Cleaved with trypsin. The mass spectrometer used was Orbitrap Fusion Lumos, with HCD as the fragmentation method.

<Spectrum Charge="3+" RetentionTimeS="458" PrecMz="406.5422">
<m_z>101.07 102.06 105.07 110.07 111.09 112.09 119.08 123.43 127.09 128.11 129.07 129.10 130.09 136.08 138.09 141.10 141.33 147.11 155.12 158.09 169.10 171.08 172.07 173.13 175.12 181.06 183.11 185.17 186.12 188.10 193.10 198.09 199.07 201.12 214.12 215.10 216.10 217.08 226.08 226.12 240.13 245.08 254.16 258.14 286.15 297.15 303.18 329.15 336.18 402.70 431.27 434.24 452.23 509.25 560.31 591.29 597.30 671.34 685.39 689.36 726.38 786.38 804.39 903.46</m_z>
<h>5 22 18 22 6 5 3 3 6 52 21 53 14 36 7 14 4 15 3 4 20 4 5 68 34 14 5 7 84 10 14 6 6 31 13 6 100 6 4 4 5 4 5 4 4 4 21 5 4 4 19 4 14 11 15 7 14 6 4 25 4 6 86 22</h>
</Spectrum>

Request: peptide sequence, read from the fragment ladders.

The uncharged mass of the precursor at m/z 406.5422 (3+) is 1216.605 Da.

y-ion ladder, read starting at the C-terminus, from H2O plus a proton (19.018):
y1 175.12: +156.10 = R
y2 303.18: +128.06 = Q
y3 431.27: +128.09 = K
y4 560.31: +129.04 = E
y5 689.36: +129.05 = E
y6 804.39: +115.03 = D
y7 903.46: +99.07 = V
Delta (MH+ - last y): 314.15 = perhaps Q + W (order unknown)

That gives (314.15 Da)VDEEKQR; these steps do not settle the rest.

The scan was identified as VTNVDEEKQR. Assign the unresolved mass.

VTN weighs 314.159, for the gap of 314.15.
Calculated mass 1216.605 Da; observed 1216.605 Da.

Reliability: near certain
Peak assignments:
Q immonium	101.07
E immonium	102.06
R-NH3 immonium	112.09
y1-NH3	158.09
a2	173.13
y1	175.12
b2-H2O	183.11
b2	201.12
y2-NH3	286.15
b3-H2O	297.15
y2	303.18
int. NVD	329.15
y5-H2O 2+	336.18
y6 2+	402.70
y3	431.27
y7 2+	452.23
y8 2+	509.25
y4	560.31
y5-H2O	671.34
y5	689.36
y6-H2O	786.38
y6	804.39
y7	903.46